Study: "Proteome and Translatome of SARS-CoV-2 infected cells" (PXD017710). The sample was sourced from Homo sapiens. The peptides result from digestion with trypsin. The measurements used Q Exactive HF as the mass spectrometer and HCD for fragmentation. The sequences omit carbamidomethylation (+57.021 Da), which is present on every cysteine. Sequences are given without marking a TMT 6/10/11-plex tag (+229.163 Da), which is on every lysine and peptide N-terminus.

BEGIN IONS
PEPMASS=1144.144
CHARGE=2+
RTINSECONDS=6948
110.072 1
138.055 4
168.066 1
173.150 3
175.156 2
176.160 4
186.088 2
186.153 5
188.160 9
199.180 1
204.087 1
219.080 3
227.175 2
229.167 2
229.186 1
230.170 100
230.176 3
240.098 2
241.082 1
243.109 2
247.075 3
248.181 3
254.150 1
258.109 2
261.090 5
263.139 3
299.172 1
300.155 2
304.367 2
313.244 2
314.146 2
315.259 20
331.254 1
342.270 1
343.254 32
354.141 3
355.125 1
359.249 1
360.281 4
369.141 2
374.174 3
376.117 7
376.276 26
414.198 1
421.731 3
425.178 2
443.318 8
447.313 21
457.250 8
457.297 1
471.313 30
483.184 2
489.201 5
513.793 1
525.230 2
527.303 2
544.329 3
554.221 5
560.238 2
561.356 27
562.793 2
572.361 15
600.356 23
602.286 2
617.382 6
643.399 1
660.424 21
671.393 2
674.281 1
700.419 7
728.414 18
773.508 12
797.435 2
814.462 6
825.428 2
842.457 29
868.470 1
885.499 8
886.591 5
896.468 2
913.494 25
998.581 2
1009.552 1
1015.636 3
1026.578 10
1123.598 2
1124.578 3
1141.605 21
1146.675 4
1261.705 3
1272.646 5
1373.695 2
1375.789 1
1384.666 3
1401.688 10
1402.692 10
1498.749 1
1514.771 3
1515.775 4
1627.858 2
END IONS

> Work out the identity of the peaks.
376.276: y1, 447.313: y2, 561.356: y3, 660.424: y4, 773.508: y5, 886.591: y6, 1015.636: y7, 1146.675: y8, 1261.705: y9, 343.254: b1, 471.313: b2, 600.356: b3, 728.414: b4, 842.457: b5, 913.494: b6, 1026.578: b7, 1141.605: b8, 1272.646: b9, 1401.688: b10, 1514.771: b11, 1627.858: b12, 359.249: y1-NH3, 544.329: y3-NH3, 643.399: y4-NH3, 825.428: b5-NH3, 896.468: b6-NH3, 1009.552: b7-NH3, 1123.598: b8-H2O, 1124.578: b8-NH3, 1384.666: b10-NH3, 315.259: a1, 443.318: a2, 572.361: a3, 700.419: a4, 814.462: a5, 885.499: a6, 998.581: a7, 1373.695: a10, 186.088: internal-NA, 199.180: internal-II-CO, 219.080: internal-DM-CO, 227.175: internal-II, 240.098: internal-QE-H2O, 243.109: internal-QN, 247.075: internal-DM, 258.109: internal-QE, 261.090: internal-ME, 299.172: internal-NAI, 300.155: internal-AID, 314.146: internal-QNA, 374.174: internal-MEI, 376.117: internal-DME, 414.198: internal-NAID, 489.201: internal-IDME, 230.170: intact tag, 1402.692: b10 isotope, 1515.775: b11 isotope

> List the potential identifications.
LQEQNAIDMEIIVNAK
Probability correct: 0.99

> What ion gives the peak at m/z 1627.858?
Ion b12 is the peak at m/z 1627.858: the first 12 residues (LQEQNAIDMEII), charge 1+.

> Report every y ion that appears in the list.
y1, y2, y3, y4, y5, y6, y7, y8 and y9.

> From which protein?
UTP--glucose-1-phosphate uridylyltransferase (UGP2, Q16851), residues 342 to 357.

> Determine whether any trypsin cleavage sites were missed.
None present.